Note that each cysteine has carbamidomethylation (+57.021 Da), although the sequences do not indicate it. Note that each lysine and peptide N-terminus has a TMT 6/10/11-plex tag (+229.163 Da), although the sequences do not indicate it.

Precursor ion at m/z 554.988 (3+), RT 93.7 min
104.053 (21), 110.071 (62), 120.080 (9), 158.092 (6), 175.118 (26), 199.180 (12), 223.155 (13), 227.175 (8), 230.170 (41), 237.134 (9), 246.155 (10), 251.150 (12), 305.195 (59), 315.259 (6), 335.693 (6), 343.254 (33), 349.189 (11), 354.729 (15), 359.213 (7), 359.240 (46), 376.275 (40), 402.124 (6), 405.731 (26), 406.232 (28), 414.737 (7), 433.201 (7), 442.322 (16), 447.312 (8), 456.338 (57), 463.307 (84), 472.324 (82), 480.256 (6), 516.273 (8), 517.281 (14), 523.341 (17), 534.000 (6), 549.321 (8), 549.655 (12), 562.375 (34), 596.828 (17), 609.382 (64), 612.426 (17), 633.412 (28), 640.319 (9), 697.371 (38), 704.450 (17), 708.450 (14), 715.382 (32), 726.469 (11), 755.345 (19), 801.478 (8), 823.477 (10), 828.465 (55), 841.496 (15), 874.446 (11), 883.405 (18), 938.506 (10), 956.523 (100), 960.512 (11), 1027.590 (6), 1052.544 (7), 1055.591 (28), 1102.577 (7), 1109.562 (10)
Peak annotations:
- y1, 376.275
- y2, 463.307
- y3, 562.375
- y4, 633.412
- y5, 704.450
- b1, 359.213
- b3, 517.281
- b5, 715.382
- b6, 828.465
- y2-H2O^2, 223.155
- b5-H2O, 697.371
- imm(M), 104.053
- cleaved tag, 230.170
Candidate: ETGPTLMAAVSK - high, 99%
Modifications: only the fixed ones; Explained intensity: 29%; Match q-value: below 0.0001

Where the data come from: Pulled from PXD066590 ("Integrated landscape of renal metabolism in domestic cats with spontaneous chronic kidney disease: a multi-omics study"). The sample originates from Felis catus. The sample: material: kidney medulla. The peptides come from proteins digested with trypsin. The instrument was Orbitrap Fusion Lumos.